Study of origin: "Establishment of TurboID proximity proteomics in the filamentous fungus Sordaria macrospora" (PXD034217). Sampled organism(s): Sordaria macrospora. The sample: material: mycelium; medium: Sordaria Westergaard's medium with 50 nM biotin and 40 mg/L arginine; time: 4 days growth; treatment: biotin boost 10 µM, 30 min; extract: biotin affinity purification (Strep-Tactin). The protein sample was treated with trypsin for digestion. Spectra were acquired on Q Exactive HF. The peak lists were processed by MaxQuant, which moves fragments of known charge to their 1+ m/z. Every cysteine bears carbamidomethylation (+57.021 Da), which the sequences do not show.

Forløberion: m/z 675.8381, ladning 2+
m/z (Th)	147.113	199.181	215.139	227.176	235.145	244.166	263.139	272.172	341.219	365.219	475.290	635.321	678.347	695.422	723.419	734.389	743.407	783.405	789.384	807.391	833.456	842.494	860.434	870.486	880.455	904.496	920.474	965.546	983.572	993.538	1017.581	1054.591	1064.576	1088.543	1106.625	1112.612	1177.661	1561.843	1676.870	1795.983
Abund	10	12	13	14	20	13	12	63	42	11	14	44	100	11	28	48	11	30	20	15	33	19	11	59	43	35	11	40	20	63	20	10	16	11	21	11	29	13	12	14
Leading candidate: VYEVAFWDPPK
Conf.: very likely, 90%
Also possible: none close
Modified residues: none; Molecular formula: C67H91N13O17; Calculated monoisotopic mass: 1349.6656 Da; Protein: Phenol 2-monooxygenase (SMACR_06784, A0A8S8ZNQ0); Order taken from the database: V1-Y2, E3-V4, A5-D8
Annotated peaks:
mz,ion
147.113,y1
244.166,y2
341.219,y3
860.434,y7
1088.543,y9
263.139,b2
235.145,a2